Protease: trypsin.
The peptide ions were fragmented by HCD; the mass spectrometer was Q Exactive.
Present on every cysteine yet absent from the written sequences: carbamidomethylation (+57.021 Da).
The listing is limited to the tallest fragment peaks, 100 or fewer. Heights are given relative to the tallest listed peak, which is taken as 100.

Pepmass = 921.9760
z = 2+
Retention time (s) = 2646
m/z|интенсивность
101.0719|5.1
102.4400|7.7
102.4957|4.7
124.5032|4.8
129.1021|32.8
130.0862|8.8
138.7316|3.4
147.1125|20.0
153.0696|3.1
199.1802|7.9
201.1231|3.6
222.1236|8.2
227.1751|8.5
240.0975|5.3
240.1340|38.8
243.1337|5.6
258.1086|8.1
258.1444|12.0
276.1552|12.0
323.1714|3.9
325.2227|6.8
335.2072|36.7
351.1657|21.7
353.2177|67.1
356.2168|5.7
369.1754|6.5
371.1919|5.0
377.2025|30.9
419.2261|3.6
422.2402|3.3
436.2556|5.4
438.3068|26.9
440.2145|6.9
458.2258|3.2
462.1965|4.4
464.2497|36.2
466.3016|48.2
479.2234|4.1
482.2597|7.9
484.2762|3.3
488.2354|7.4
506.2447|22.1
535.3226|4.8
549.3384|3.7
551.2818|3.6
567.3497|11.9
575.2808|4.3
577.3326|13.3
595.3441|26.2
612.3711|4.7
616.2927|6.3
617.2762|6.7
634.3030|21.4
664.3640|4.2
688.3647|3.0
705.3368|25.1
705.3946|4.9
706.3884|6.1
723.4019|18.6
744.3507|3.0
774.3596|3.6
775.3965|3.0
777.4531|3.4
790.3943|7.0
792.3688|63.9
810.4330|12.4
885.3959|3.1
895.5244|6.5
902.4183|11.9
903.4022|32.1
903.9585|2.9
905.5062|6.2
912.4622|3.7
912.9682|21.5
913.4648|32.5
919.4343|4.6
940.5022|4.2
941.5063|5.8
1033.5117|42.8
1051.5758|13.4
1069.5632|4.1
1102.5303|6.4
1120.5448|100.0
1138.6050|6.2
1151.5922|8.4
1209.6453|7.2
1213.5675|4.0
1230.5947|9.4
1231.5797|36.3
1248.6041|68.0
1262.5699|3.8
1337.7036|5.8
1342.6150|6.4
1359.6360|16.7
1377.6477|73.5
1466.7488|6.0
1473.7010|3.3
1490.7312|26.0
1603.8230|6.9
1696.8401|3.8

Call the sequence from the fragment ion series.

The precursor's neutral mass is 1841.937 Da, given m/z 921.9760 and charge 2+.

y series from the C-terminal end, starting value H2O + H+ (19.018):
y1 147.1125: +128.0947 = K
y2 276.1552: +129.0427 = E
y3 377.2025: +101.0473 = T
y4 506.2447: +129.0422 = E
y5 634.3030: +128.0583 = Q
y6 705.3368: +71.0338 = A
y7 792.3688: +87.0320 = S
y9 1033.5117: +241.1429 = possibly L/I + Q (order not shown)
y10 1120.5448: +87.0331 = S
y11 1248.6041: +128.0593 = Q
y12 1377.6477: +129.0436 = E
y13 1490.7312: +113.0835 = L/I
y14 1603.8230: +113.0918 = L/I
From the final y ion to the whole peptide (MH+): 239.12 = a gap, not read here

b series, N-terminal end first, starting from the mass of a proton (1.007):
b? 240.1340: +239.1267 = a gap, not read here
b? 353.2177: +113.0837 = L/I
b? 466.3016: +113.0839 = L/I
b? 595.3441: +129.0425 = E
b? 723.4019: +128.0578 = Q
b? 810.4330: +87.0311 = S
b? 1051.5758: +241.1428 = possibly L/I + Q (order not shown)
b? 1138.6050: +87.0292 = S
b? 1209.6453: +71.0403 = A
b? 1337.7036: +128.0583 = Q
b? 1466.7488: +129.0452 = E
b? 1696.8401: +230.0913 = possibly E + T, or M + V (order not shown)
Step from the last b ion to MH+ less water: 128.09 = K

Together the steps give {239.1267}LLEQS{241.1428}SAQETEK, with each open stretch written as its mass. I and L are not distinguished.

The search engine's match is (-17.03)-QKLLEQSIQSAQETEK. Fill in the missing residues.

239.1267: (-17.03)-QK, 239.127 by calculation
241.1428: IQ, 241.143 by calculation
Calculated mass 1841.937 Da; observed 1841.937 Da.

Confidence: 99%
Peaks accounted for:
* 147.11 = y1 +K
* 276.16 = y2 +E
* 377.20 = y3 +T
* 506.24 = y4 +E
* 634.30 = y5 +Q
* 705.34 = y6 +A
* 792.37 = y7 +S
* 1033.51 = y9 +IQ
* 1120.54 = y10 +S
* 1248.60 = y11 +Q
* 1377.65 = y12 +E
* 1490.73 = y13 +L
* 1603.82 = y14 +L
* 240.13 = b2 +(-17.03)-QK
* 353.22 = b3 +L
* 466.30 = b4 +L
* 595.34 = b5 +E
* 723.40 = b6 +Q
* 810.43 = b7 +S
* 1051.58 = b9 +IQ
* 1138.61 = b10 +S
* 1209.65 = b11 +A
* 1337.70 = b12 +Q
* 1466.75 = b13 +E
* 1696.84 = b15 +TE
* 129.10 = y1-H2O
* 130.09 = y1-NH3
* 258.14 = y2-H2O
* 488.24 = y4-H2O
* 616.29 = y5-H2O
* 617.28 = y5-NH3
* 774.36 = y7-H2O
* 902.42 = y8-H2O
* 903.40 = y8-NH3
* 1102.53 = y10-H2O
* 1230.59 = y11-H2O
* 1231.58 = y11-NH3
* 1359.64 = y12-H2O
* 1473.70 = y13-NH3
* 222.12 = b2-H2O
* 335.21 = b3-H2O
* 577.33 = b5-H2O
* 705.39 = b6-H2O
* 905.51 = b8-H2O
* 775.40 = b14-H2O++
* 325.22 = a3
* 438.31 = a4
* 567.35 = a5
* 912.97 = precursor-H2O++
* 913.46 = precursor-NH3++
* 199.18 = int(LL-CO)
* 201.12 = int(SI)
* 227.18 = int(LL)
* 240.10 = int(EQ-H2O)
* 243.13 = int(LE)
* 258.11 = int(EQ)
* 356.22 = int(LLE)
* 371.19 = int(LEQ)
* 458.23 = int(LEQS)
* 484.28 = int(LLEQ)
* 101.07 = Imm-Q